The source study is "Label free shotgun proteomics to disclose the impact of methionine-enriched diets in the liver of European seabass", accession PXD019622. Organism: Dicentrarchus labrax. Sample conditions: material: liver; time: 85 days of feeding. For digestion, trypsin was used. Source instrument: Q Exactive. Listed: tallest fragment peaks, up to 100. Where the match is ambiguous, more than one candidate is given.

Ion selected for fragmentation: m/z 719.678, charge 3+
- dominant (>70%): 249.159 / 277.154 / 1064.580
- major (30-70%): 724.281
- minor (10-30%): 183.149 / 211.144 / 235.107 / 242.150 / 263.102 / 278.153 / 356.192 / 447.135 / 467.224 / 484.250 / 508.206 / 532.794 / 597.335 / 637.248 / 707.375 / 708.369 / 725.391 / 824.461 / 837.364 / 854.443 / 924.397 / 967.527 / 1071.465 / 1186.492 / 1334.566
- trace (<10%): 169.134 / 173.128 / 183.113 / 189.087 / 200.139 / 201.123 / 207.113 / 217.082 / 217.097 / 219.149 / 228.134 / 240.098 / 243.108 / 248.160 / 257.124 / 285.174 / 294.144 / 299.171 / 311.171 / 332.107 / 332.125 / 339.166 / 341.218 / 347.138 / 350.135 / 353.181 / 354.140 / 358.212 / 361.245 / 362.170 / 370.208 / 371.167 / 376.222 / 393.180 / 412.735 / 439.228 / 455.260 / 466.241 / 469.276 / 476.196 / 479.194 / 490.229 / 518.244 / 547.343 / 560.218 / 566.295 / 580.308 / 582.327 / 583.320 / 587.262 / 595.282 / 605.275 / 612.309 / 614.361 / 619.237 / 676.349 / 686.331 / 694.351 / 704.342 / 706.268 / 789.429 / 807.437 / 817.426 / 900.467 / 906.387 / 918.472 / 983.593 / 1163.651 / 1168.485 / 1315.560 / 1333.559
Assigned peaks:
| m/z | ion |
|---|---|
| 278.153 | y2 |
| 393.180 | y3 |
| 508.206 | y4 |
| 637.248 | y5 |
| 724.281 | y6 |
| 837.364 | y7 |
| 924.397 | y8 |
| 1071.465 | y9 |
| 1186.492 | y10 |
| 1333.559 | y11 |
| 242.150 | b2 |
| 370.208 | b3 |
| 484.250 | b4 |
| 597.335 | b5 |
| 725.391 | b6 |
| 824.461 | b7 |
| 619.237 | y5-H2O |
| 706.268 | y6-H2O |
| 906.387 | y8-H2O |
| 1168.485 | y10-H2O |
| 1315.560 | y11-H2O |
| 353.181 | b3-NH3 |
| 466.241 | b4-H2O |
| 467.224 | b4-NH3 |
| 580.308 | b5-NH3 |
| 708.369 | b6-NH3 |
| 807.437 | b7-NH3 |
| 332.107 | int SED |
| 332.125 | int DFS-H2O |
| 341.218 | int LQV |
| 350.135 | int DFS |
| 356.192 | int QNL |
| 362.170 | int VFD |
| 371.167 | int QQN |
| 447.135 | int SEDD |
| 455.260 | int NLQV |
| 490.229 | int QVFD |
| 1334.566 | y11 13C |
Match: IQQNLQVFDFSLSEDDMK [near certain]
Modified residues: none
Molecular formula: C94H145N23O33S
Matched intensity: 40%
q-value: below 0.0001
Protein: alcohol dehydrogenase (NADP(+)) (akr1a1a, A0A8P4KB92)
Position in protein: 273-290
Taxon: Dicentrarchus labrax
Another precursor seems to contribute: LYVPLFC[Carbamidomethyl]SVITK, 2+, precursor 720.40. Ions: y2 248.160, b2 277.154, y3 361.245, b3 376.222, y5 547.343, y6 707.375, y7 854.443, y8 967.527, y9 1064.580, y10 1163.651